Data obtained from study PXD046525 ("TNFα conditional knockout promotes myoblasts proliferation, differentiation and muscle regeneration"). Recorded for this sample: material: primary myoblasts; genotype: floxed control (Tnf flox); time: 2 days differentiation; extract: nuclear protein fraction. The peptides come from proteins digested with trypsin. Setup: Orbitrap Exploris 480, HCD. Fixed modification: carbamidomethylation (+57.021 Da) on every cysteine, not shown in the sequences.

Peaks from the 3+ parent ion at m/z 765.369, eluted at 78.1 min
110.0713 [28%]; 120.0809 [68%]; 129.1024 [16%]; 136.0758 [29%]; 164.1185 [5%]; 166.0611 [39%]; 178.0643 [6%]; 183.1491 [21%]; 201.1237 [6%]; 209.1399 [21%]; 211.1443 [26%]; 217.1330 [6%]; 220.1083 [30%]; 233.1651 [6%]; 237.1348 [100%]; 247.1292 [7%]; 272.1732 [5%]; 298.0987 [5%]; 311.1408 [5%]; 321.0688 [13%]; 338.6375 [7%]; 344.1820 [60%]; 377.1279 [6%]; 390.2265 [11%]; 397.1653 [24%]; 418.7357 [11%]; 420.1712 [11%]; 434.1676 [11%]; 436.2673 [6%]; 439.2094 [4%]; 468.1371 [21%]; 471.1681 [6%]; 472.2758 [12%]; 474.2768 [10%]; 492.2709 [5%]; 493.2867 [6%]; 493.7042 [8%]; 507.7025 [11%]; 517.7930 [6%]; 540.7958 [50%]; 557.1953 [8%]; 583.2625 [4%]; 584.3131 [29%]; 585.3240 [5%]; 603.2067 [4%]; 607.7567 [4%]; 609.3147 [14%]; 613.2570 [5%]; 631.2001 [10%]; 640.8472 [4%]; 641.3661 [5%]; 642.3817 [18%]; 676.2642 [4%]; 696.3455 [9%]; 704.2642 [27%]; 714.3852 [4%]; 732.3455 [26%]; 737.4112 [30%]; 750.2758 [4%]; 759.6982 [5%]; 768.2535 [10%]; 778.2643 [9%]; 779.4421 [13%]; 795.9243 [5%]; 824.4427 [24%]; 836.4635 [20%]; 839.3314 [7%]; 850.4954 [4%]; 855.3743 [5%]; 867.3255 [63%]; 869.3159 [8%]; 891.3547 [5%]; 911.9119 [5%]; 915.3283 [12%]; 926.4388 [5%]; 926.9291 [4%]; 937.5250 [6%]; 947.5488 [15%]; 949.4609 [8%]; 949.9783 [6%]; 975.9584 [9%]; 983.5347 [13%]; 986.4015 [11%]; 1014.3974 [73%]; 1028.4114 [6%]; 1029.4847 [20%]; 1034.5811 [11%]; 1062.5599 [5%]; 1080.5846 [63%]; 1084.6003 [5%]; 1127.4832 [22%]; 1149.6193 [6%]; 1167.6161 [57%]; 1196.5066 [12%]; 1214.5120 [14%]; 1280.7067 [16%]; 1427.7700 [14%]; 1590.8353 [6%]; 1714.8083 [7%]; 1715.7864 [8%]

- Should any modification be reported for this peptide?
  Nope.

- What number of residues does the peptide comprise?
  The peptide is 19 residues long.

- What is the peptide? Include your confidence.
  VHCCFYFISPFGHGLKPLD
Reliability: very high
Next best: none found

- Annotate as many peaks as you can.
  110.0713 [imm H], 120.0809 [imm F], 136.0758 [imm Y], 183.1491 [int PL-CO], 201.1237 [int IS], 209.1399 [a2], 211.1443 [int PL], 237.1348 [b2], 247.1292 [y2], 298.0987 [int HC], 311.1408 [int FY], 321.0688 [int CC], 344.1820 [y3], 390.2265 [y7^2], 397.1653 [b3], 418.7357 [y8^2], 434.1676 [b6^2], 436.2673 [int HGLK], 439.2094 [int PFGH], 468.1371 [int CCF], 471.1681 [int CFY], 472.2758 [y4], 492.2709 [y9^2], 507.7025 [b7^2], 540.7958 [y10^2], 557.1953 [b4], 584.3131 [y11^2], 607.7567 [b9^2], 609.3147 [int PFGHGL], 631.2001 [int CCFY], 640.8472 [y12^2], 642.3817 [y6], 704.2642 [b5], 714.3852 [y13^2], 732.3455 [y18^3], 759.6982 [p-NH3^3], 779.4421 [y7], 795.9243 [y14^2], 836.4635 [y8], 839.3314 [a6], 855.3743 [b14^2], 867.3255 [b6], 911.9119 [b15^2], 949.4609 [y16^2], 975.9584 [b16^2], 983.5347 [y9], 986.4015 [a7], 1014.3974 [b7], 1029.4847 [y17^2], 1080.5846 [y10], 1127.4832 [b8], 1167.6161 [y11], 1196.5066 [b9-H2O], 1214.5120 [b9], 1280.7067 [y12], 1427.7700 [y13], 1590.8353 [y14]